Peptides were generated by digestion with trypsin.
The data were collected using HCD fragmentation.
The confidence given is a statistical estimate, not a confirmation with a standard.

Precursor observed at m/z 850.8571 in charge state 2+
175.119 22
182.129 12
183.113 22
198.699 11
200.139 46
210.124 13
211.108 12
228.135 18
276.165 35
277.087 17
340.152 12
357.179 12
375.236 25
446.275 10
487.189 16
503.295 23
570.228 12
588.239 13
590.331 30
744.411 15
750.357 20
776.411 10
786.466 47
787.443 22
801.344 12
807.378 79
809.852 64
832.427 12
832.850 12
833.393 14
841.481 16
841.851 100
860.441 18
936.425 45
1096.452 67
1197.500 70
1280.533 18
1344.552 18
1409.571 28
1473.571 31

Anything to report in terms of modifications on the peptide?
Yes, list oxidation on M4, carbamidomethylation on C6 and carbamidomethylation on C9.

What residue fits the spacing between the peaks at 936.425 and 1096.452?
A residue mass of 160.031, that of cysteine (C) with carbamidomethylation, matches the observed gap of 160.027.

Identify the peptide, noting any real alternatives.
1. QVEM[Oxidation]TC[Carbamidomethyl]EGC[Carbamidomethyl]SGAVTR (very high, 99%)

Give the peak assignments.
y1 at 175.119, y2 at 276.165, y3 at 375.236, y4 at 446.275, y5 at 503.295, y6 at 590.331, y7 at 750.357, y8 at 807.378, y9 at 936.425, y10 at 1096.452, y11 at 1197.500, y12 at 1344.552, y13 at 1473.571, b2 at 228.135, b3 at 357.179, y12-64 at 1280.533, b2-18 at 210.124, b2-17 at 211.108, b3-17 at 340.152, b4-17 at 487.189, b5-17 at 588.239, a2 at 200.139, p-18^2 at 841.851, EM[Oxidation] internal at 277.087

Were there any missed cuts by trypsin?
No.

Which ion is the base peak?
The ion observed at m/z 841.851 is p-18^2. It represents the whole peptide after loss of water.

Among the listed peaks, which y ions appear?
y1, y2, y3, y4, y5, y6, y7, y8, y9, y10, y11, y12 and y13.

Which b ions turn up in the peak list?
b2 and b3.